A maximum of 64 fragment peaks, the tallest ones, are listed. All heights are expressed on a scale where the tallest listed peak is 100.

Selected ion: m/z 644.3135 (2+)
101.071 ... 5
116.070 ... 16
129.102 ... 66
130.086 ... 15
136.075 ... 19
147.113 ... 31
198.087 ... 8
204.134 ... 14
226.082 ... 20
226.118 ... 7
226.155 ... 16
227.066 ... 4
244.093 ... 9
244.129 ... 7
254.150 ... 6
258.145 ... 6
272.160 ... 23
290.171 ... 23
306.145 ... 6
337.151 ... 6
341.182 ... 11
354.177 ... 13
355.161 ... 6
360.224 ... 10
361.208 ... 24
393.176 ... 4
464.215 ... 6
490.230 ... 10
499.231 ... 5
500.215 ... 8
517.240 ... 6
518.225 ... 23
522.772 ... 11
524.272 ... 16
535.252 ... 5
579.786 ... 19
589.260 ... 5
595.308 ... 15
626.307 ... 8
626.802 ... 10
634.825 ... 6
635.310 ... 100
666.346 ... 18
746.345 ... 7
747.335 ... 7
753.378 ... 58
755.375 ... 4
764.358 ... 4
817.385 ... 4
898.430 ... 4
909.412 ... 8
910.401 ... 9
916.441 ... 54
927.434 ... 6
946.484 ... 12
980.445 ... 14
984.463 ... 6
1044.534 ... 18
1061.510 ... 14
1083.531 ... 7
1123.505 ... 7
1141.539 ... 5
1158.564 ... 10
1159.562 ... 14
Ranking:
* QDKYSAAYAE[Methyl]K (90%)
Modified residues: methylation on E10; Monoisotopic mass: 1286.6143 Da; Backbone bonds with an ion: 10 of 10; From protein: Small ribosomal subunit protein bS6 (rpsF, A0A0H5BL28); Protein positions: 93-103; Organism: Prevotella intermedia; Measured neutral mass: 1286.612 Da
Matched peaks: y1 = 147.113, y2 = 290.171, y3 = 361.208, y4 = 524.272, y5 = 595.308, y6 = 666.346, y7 = 753.378, y8 = 916.441, y9 = 1044.534, y9^2 = 522.772, y10 = 1159.562, b2 = 244.093, b4 = 535.252, b7 = 764.358, b8^2 = 464.215, y1-18 = 129.102, y1-17 = 130.086, y2-18 = 272.160, y8-18 = 898.430, b2-18 = 226.082, b2-17 = 227.066, b3-18 = 354.177, b3-17 = 355.161, b4-18 = 517.240, b4-17 = 518.225, b7-18 = 746.345, b7-17 = 747.335, b8-18 = 909.412, b8-17 = 910.401, b9-18 = 980.445, b10-18 = 1123.505, a1 = 101.071, prec-18^2 = 635.310, DK internal = 244.129, AAY internal = 306.145, YSAA internal = 393.176, immonium Y = 136.075

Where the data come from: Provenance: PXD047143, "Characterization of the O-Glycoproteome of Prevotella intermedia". The sample was obtained from Prevotella intermedia ATCC 25611 = DSM 20706. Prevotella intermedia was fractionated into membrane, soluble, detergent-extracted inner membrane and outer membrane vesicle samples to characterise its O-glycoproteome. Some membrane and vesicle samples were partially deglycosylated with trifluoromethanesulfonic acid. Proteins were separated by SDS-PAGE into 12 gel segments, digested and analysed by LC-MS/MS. The sample: strain: ATCC 25611. Proteolytic enzyme: trypsin. Acquired on Orbitrap Fusion Lumos.